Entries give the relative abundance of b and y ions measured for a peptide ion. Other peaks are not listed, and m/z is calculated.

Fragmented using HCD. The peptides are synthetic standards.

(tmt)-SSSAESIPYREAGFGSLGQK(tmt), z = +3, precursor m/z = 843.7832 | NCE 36
<pre>
317.202: 29 <b1>
376.276: 100 <y1>
404.234: 16 <b2>
491.266: 16 <b3>
504.334: 16 <y2>
561.356: 31 <y3>
562.303: 6 <b4>
654.343: 16 <b10^2>
691.346: 45 <b5>
718.865: 8 <b11^2>
761.472: 10 <y5>
778.378: 55 <b6>
818.493: 27 <y6>
819.944: 24 <y13^2>
876.486: 16 <y14^2>
891.462: 69 <b7>
920.002: 39 <y15^2>
1013.508: 18 <b18^2>
1020.042: 10 <y17^2>
1022.583: 27 <y8>
1063.558: 25 <y18^2>
1077.537: 18 <b19^2>
1093.620: 20 <y9>
1107.074: 22 <y19^2>
1151.578: 29 <b9>
1222.663: 20 <y10>
</pre>

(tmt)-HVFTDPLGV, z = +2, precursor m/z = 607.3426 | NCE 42
<pre>
118.086: 7 <y1>
175.108: 11 <y2>
288.192: 4 <y3>
357.710: 6 <b4^2>
367.229: 92 <b1>
385.245: 7 <y4>
415.224: 58 <b5^2>
463.750: 3 <b6^2>
466.298: 87 <b2>
613.366: 25 <b3>
714.414: 9 <b4>
829.441: 100 <b5>
926.493: 2 <b6>
</pre>

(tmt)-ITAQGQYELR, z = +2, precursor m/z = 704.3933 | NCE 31
<pre>
175.119: 45 <y1>
288.203: 87 <y2>
343.254: 53 <b1>
444.302: 15 <b2>
515.339: 16 <b3>
643.398: 27 <b4>
700.419: 6 <b5>
765.389: 13 <y6>
828.478: 33 <b6>
893.448: 14 <y7>
964.485: 19 <y8>
991.541: 17 <b7>
1065.532: 100 <y9>
1120.584: 84 <b8>
1233.668: 19 <b9>
</pre>

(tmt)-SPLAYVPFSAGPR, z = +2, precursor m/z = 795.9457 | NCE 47
<pre>
175.119: 24 <y1>
272.172: 14 <y2>
317.202: 98 <b1>
329.193: 19 <y3>
400.230: 19 <y4>
414.255: 5 <b2>
487.262: 15 <y5>
527.339: 52 <b3>
598.376: 100 <b4>
634.331: 6 <y6>
731.383: 44 <y7>
761.440: 51 <b5>
830.452: 12 <y8>
860.508: 14 <b6>
993.515: 10 <y9>
1064.552: 11 <y10>
1177.636: 5 <y11>
1274.689: 14 <y12>
</pre>

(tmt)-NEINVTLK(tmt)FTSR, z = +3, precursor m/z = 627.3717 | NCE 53
<pre>
175.119: 42 <y1>
262.151: 13 <y2>
344.213: 60 <b1>
363.199: 7 <y3>
473.256: 100 <b2>
510.267: 8 <y4>
541.332: 3 <y7^2>
586.340: 26 <b3>
700.383: 38 <b4>
799.451: 6 <b5>
867.525: 2 <y5>
900.499: 4 <b6>
1013.583: 1 <b7>
1081.657: 2 <y7>
</pre>